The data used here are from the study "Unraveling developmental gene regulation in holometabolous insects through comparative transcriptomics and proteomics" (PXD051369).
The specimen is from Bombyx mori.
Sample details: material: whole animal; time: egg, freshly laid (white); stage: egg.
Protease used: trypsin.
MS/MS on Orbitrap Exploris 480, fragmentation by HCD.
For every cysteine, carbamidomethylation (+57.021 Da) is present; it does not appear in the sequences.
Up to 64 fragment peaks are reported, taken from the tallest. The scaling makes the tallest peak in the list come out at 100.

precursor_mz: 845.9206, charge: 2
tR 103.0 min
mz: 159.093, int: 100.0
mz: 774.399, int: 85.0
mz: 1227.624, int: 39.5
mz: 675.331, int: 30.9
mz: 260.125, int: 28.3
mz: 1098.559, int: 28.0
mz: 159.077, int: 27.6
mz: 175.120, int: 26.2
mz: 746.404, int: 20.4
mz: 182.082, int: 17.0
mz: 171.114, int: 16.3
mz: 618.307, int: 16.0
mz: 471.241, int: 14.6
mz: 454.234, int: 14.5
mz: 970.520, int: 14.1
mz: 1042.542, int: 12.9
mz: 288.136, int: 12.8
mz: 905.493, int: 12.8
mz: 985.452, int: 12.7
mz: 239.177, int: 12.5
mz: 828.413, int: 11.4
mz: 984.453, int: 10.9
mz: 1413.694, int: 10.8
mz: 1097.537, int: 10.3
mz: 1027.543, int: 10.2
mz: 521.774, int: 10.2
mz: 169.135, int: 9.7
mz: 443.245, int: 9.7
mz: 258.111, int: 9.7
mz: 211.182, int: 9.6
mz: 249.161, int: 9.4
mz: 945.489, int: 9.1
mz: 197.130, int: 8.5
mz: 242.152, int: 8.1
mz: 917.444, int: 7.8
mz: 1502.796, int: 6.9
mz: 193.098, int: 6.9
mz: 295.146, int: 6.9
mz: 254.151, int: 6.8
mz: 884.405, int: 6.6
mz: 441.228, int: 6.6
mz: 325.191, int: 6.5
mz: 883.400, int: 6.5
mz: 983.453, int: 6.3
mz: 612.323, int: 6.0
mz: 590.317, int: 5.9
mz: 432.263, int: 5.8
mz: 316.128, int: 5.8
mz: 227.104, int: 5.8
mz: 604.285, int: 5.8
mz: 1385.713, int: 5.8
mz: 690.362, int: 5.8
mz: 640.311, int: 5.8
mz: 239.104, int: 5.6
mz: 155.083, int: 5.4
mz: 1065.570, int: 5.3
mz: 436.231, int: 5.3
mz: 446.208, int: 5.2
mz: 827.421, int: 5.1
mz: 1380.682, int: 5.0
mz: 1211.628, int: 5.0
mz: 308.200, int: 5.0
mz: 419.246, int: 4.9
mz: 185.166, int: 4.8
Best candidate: VAYHFGVPVGAEWTGT (confidence 99%)
Molecular formula: C80H111N19O22 | Monoisotopic mass: 1689.8151 Da | Matched intensity: 62% | Bond coverage: 10 of 15 | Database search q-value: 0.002 | Precursor neutral mass: 1689.827 Da | Termini: one end was not made by the enzyme | Residues whose order the peaks leave open: V1-A2, Y3-H4, A11-E12, T14-T16
Ions assigned: 159.077 is y(2)-H2O | 159.093 is W immonium | 169.135 is int. VP-CO | 171.114 is b(2) | 197.130 is int. VP | 254.151 is int. GVP | 258.111 is int. GAE | 260.125 is y(3)-H2O | 288.136 is int. WT | 325.191 is int. PVGA | 436.231 is b(8)^2+ | 441.228 is int. HFGV | 443.245 is a(4) | 446.208 is y(4)-H2O | 454.234 is int. PVGAE | 471.241 is b(4) | 590.317 is a(5) | 618.307 is b(5) | 640.311 is int. PVGAEW | 675.331 is b(6) | 746.404 is a(7) | 774.399 is b(7) | 917.444 is y(9) | 970.520 is b(9) | 1027.543 is b(10) | 1227.624 is b(12) | 1385.713 is a(13) | 1413.694 is b(13)